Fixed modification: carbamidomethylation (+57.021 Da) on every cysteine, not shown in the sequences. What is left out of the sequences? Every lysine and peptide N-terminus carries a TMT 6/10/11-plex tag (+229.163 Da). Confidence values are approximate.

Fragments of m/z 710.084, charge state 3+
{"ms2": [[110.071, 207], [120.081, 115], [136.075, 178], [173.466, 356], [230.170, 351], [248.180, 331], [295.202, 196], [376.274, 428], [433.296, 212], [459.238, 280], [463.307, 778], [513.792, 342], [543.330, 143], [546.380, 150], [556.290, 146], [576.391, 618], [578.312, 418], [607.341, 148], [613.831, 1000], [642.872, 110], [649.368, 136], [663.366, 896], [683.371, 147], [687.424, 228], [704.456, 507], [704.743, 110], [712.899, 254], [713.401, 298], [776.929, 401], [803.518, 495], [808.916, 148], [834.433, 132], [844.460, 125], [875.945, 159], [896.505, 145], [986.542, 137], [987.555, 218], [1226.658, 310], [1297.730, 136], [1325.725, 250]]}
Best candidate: VRPESLDEAVVQISK
Conf.: 0.99
PTMs: only the fixed ones; Formula: C88[13C]8H164N22[15N]2O29; Calculated monoisotopic mass: 2127.2305 Da; Backbone bonds with an ion: 8 of 14; Protein's organism: Chaetomium thermophilum; Termini: one end was not made by the enzyme
Fragment matches:
- 376.274: y1
- 463.307: y2
- 576.391: y3
- 704.456: y4
- 803.518: y5
- 513.792: b7^2
- 578.312: b8^2
- 1226.658: b9
- 613.831: b9^2
- 1325.725: b10
- 663.366: b10^2
- 712.899: b11^2
- 776.929: b12^2
- 687.424: y4-17
- 1297.730: a10
- 230.170: tag ion
- 713.401: b11^2 iso1

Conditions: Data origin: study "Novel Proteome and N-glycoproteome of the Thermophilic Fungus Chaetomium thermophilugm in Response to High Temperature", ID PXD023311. Species sampled: Thermochaetoides thermophila. Experimental condition: strain: CGMCC 3.17990; material: mycelium; medium: CCM medium; time: 3 days growth; temperature: 30, 50 and 55 °C mixed in one TMT set; fraction: 3. The digesting enzyme was trypsin. Recorded with HCD fragmentation (instrument: Q Exactive Plus).